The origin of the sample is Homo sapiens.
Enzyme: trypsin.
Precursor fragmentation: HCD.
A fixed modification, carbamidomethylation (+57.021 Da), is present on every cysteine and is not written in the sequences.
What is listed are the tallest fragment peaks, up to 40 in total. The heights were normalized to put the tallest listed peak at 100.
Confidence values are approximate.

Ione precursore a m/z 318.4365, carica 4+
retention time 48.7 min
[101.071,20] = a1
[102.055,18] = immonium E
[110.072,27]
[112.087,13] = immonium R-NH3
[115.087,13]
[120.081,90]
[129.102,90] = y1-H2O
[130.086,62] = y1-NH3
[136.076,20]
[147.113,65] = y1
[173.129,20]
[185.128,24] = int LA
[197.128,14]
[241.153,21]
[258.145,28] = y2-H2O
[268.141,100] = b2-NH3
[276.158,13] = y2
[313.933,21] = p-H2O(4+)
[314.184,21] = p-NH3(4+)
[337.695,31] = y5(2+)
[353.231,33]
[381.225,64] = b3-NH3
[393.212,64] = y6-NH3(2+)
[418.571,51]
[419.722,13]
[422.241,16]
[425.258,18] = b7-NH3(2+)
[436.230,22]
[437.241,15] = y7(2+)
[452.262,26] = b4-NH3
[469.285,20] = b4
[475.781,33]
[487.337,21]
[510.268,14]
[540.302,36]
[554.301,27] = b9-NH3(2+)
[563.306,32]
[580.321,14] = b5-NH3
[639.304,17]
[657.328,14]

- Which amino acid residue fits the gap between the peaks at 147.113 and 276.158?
  They sit 129.045 apart, and that matches glutamate (E) (residue mass 129.043).

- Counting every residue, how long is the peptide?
  Number of residues: 10.

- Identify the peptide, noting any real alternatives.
  QRLAQIREEK (prob. 0.99)

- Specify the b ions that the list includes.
  b4.